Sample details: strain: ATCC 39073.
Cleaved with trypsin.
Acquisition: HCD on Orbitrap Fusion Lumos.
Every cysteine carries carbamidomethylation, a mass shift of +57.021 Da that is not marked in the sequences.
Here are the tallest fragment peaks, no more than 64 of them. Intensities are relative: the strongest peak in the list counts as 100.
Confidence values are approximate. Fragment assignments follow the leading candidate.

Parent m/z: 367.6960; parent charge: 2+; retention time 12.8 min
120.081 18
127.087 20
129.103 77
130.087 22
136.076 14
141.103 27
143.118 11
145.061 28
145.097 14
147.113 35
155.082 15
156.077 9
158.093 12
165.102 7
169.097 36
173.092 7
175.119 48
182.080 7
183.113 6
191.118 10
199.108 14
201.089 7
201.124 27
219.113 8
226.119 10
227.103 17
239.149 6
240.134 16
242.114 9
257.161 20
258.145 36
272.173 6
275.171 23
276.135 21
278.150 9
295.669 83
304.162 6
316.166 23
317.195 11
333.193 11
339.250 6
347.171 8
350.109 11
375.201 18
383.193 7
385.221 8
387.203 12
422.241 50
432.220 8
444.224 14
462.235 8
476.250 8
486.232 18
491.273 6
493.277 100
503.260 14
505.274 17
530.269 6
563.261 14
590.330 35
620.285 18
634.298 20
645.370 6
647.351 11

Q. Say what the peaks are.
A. y1 +K 147.11, y2 +Q 275.17, y3 +F 422.24, y4 +A 493.28, y5 +P 590.33, y5²⁺ 295.67, y6 +G 647.35, b2 +SG 145.06, b3 +P 242.11, y1-H2O 129.10, y1-NH3 130.09, y2-H2O 257.16, y2-NH3 258.15, y4-NH3 476.25, GPA internal 226.12, PAF internal 316.17, AFQ internal 347.17, PAFQ internal 444.22, F immonium 120.08

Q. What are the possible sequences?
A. SGPAFQK (prob. 99%)

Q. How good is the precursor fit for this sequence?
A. Calculated m/z 367.6952 implies an error of +2.1 ppm.